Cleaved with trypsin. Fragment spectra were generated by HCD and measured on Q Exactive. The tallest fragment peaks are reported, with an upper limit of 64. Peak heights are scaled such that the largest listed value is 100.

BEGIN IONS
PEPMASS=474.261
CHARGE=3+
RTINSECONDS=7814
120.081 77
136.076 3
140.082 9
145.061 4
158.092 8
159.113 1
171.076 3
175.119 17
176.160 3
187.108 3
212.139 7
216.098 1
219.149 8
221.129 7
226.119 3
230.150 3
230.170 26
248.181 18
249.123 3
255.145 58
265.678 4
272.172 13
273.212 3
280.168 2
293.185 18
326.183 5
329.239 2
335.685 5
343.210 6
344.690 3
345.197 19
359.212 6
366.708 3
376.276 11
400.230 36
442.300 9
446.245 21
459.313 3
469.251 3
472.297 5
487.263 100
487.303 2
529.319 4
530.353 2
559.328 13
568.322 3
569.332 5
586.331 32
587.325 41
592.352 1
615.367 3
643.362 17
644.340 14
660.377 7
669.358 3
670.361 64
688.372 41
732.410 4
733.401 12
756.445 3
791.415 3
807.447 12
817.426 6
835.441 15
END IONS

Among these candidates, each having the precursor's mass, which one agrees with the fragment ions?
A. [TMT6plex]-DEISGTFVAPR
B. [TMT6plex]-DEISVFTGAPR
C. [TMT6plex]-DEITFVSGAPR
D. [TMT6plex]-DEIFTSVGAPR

C

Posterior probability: 99%
Ion assignments: 175.119 = y1, 272.172 = y2, 343.210 = y3, 400.230 = y4, 487.263 = y5, 586.331 = y6, 733.401 = y7, 345.197 = b1, 587.325 = b3, 688.372 = b4, 835.441 = b5, 158.092 = y1-NH3, 255.145 = y2-NH3, 326.183 = y3-NH3, 469.251 = y5-H2O, 568.322 = y6-H2O, 670.361 = b4-H2O, 817.426 = b5-H2O, 446.245 = a2, 559.328 = a3, 660.377 = a4, 807.447 = a5, 145.061 = internal-SG, 159.113 = internal-VS-CO, 187.108 = internal-VS, 216.098 = internal-SGA, 221.129 = internal-TF-CO, 226.119 = internal-GAP, 249.123 = internal-TF, 120.081 = imm. F, 230.170 = cleaved tag